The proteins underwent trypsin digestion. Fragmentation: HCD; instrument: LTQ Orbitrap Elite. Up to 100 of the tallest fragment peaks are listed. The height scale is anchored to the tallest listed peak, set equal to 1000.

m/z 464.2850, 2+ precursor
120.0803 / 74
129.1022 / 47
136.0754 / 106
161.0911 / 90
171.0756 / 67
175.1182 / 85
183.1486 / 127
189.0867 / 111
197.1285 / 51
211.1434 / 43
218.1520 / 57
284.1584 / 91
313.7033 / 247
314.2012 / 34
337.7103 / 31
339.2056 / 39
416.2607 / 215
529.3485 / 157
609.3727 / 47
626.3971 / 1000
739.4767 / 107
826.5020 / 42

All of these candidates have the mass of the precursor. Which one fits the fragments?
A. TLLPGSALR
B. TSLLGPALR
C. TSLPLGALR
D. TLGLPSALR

Answer: C, TSLPLGALR.

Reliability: 99%
Peaks accounted for: y(6) 626.3971 | y(6)++ 313.7033 | y(4) 416.2607 | y(5) 529.3485 | int(LP-CO) 183.1486 | b(2) 189.0867 | y(7) 739.4767 | b(3)-H2O 284.1584 | a(2) 161.0911 | y(1) 175.1182 | b(2)-H2O 171.0756 | y(6)-NH3 609.3727 | int(LP) 211.1434 | y(8) 826.5020